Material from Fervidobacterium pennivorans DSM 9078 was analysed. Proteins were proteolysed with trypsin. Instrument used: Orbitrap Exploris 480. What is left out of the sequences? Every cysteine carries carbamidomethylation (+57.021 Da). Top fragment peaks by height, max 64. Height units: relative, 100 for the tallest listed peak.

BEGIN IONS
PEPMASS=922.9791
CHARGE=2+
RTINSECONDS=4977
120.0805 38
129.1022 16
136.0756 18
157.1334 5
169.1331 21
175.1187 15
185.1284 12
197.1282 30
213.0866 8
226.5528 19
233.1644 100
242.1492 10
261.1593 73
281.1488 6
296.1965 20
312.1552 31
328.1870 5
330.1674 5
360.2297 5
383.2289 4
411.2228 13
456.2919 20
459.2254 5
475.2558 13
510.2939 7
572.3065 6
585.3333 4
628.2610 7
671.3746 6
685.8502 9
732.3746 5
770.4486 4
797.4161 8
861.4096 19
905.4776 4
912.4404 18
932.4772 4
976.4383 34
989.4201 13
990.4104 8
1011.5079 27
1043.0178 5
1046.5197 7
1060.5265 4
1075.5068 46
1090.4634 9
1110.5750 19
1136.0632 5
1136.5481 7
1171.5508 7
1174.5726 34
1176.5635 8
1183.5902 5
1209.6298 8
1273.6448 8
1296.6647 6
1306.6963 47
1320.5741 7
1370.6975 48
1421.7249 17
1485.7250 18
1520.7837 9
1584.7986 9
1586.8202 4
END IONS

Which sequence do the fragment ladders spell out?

Neutral mass 1843.944 Da (precursor m/z 922.9791, 2+).

y ladder, starting at 19.018 for water plus a proton, read from the C-terminus:
y1 175.1187: +156.1009 = R
y? 456.2919: +281.1732 = residues left unassigned
y? 585.3333: +129.0414 = E
y? 732.3746: +147.0413 = M(+15.99)
y? 861.4096: +129.0350 = E
y? 976.4383: +115.0287 = D
y? 1075.5068: +99.0685 = V
y? 1174.5726: +99.0658 = V
y? 1273.6448: +99.0722 = V
y? 1370.6975: +97.0527 = P
y? 1485.7250: +115.0275 = D
y? 1584.7986: +99.0736 = V
Remainder from the last y ion to MH+: 260.15 = a gap, perhaps F + L/I

Reading from the N-terminal end, the b series starts at a proton (1.007):
b2 261.1593: +260.1520 = a gap, perhaps F + L/I
b3 360.2297: +99.0704 = V
b4 475.2558: +115.0261 = D
b5 572.3065: +97.0507 = P
b6 671.3746: +99.0681 = V
b7 770.4486: +99.0740 = V

Together the steps give <gap 260.1520>VDPVVVDEM[+15.9949]E<gap 281.1732>R, with each open stretch written as its mass.

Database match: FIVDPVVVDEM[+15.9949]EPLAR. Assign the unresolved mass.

260.1520: FI, 260.152 by calculation
281.1732: PLA, 281.174 by calculation
Whole peptide: calculated 1843.939 Da, measured 1843.944.

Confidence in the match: very strong, 99%
Annotated peaks: 233.1644: a2; 261.1593: b2; 1370.6975: y12; 1306.6963: y12-CH4SO; 1075.5068: y9; 120.0805: imm. F; 976.4383: y8; 1174.5726: y10; 312.1552: internal VDP; 197.1282: internal PV; 1011.5079: y9-CH4SO; 169.1331: internal PV-CO; 296.1965: internal PVV; 456.2919: y4; 1110.5750: y10-CH4SO; 861.4096: y7; 1485.7250: y13; 912.4404: y8-CH4SO; 1421.7249: y13-CH4SO; 175.1187: y1; 411.2228: internal VDPV; 475.2558: b4; 185.1284: internal LA; 685.8502: y12²⁺; 1584.7986: y14; 1520.7837: y14-CH4SO; 213.0866: internal DP; 797.4161: y7-CH4SO; 1273.6448: y11; 510.2939: internal PVVVD; 671.3746: b6; 572.3065: b5; 328.1870: internal IVD; 157.1334: internal LA-CO; 732.3746: y6; 360.2297: b3; 770.4486: b7; 585.3333: y5